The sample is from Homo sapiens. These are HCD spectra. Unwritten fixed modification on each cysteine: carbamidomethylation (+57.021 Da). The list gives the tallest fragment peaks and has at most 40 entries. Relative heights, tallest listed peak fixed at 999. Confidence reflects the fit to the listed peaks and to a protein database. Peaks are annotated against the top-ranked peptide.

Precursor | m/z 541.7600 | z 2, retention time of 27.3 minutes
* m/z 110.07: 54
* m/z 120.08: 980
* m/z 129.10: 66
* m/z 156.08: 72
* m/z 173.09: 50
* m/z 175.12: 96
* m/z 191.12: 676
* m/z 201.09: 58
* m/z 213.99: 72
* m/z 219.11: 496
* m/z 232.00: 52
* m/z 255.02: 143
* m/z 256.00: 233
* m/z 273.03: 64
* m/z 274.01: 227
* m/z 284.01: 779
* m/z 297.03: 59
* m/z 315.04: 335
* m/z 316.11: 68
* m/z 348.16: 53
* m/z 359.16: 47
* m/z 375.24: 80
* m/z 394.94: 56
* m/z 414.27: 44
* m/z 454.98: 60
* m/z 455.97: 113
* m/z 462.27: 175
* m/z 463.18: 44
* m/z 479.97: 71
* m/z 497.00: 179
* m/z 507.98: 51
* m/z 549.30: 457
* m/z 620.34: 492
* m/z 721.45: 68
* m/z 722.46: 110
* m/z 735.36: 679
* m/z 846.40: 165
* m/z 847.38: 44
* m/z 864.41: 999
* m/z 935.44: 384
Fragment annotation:
* 120.08 = imm F
* 173.09 = internal AE-CO
* 175.12 = y1
* 191.12 = a2
* 201.09 = internal AE
* 219.11 = b2
* 316.11 = internal AED
* 348.16 = b3
* 375.24 = y3
* 462.27 = y4
* 463.18 = b4
* 549.30 = y5
* 620.34 = y6
* 735.36 = y7
* 846.40 = y8-H2O
* 847.38 = y8-NH3
* 864.41 = y8
* 935.44 = y9
Proposed sequence: FAEDASSSLR, secure
Molecular formula: C45H71N13O18 | Theoretical neutral mass: 1081.5040 Da | Error: +1.3 ppm | Matched intensity: 67% | Cleavages seen: 8 of 9 | Protein: Defensin-6 (DEFA6, Q01524) | Protein positions: 53-62 | Species: Homo sapiens | Order taken from the database: S8-L9